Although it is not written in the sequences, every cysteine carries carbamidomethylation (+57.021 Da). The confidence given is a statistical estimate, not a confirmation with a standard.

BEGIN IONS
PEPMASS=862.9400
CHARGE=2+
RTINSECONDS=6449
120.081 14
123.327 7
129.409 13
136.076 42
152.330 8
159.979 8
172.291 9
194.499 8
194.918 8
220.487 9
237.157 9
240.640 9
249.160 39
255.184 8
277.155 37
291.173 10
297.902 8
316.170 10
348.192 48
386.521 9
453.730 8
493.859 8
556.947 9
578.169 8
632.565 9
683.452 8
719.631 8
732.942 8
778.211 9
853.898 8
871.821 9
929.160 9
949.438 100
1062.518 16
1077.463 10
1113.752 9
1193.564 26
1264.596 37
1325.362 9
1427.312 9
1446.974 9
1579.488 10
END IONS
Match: YLAIAMLPCSMLWR
Confidence: 0.90
Modifications: only the fixed ones
Elemental formula: C79H125N19O18S3
Calculated monoisotopic mass: 1723.8612 Da
Mass error: +2.5 ppm
Intensity explained: 55%
Backbone bonds with an ion: 6 of 13
Order not shown by the fragments: Y1-L2, P8-R14
Interpreted peaks: 949.438 y(7); 348.192 b(3); 136.076 imm Y; 249.160 a(2); 1264.596 y(10); 277.155 b(2); 1193.564 y(9); 1062.518 y(8); 316.170 internal IAM

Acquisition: Digestion enzyme: trypsin. The instrument used was Q Exactive.